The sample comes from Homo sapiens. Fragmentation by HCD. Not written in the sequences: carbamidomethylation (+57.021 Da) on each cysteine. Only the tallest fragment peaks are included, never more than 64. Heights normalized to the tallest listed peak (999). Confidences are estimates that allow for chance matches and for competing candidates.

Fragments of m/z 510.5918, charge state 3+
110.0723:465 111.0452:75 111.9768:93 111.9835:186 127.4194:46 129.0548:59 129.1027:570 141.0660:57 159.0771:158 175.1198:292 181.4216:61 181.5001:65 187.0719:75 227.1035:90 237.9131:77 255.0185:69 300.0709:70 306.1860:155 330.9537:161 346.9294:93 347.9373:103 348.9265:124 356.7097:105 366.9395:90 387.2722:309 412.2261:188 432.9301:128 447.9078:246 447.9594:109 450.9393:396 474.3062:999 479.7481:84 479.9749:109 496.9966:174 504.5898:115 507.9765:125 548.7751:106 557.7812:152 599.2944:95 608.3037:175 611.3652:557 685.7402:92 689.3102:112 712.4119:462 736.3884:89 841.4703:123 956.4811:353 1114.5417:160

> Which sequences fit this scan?
KDATGTDETHSLVR
Confidence in the match: secure, 99%

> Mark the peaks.
mz,ion
175.1198,y(1)
387.2722,y(3)
474.3062,y(4)
611.3652,y(5)
306.1860,y(5)++
712.4119,y(6)
356.7097,y(6)++
956.4811,y(8)
1114.5417,y(10)
557.7812,y(10)++
608.3037,y(11)++
689.3102,b(7)
412.2261,y(7)-H2O++
548.7751,y(10)-H2O++
599.2944,y(11)-H2O++
227.1035,b(2)-NH3
504.5898,p-H2O+++
141.0660,int(TG-H2O)
159.0771,int(TG)
187.0719,int(DA)
110.0723,Imm-H

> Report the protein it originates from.
Outer dynein arm-docking complex subunit 3 (ODAD3, A5D8V7), residues 363 to 376.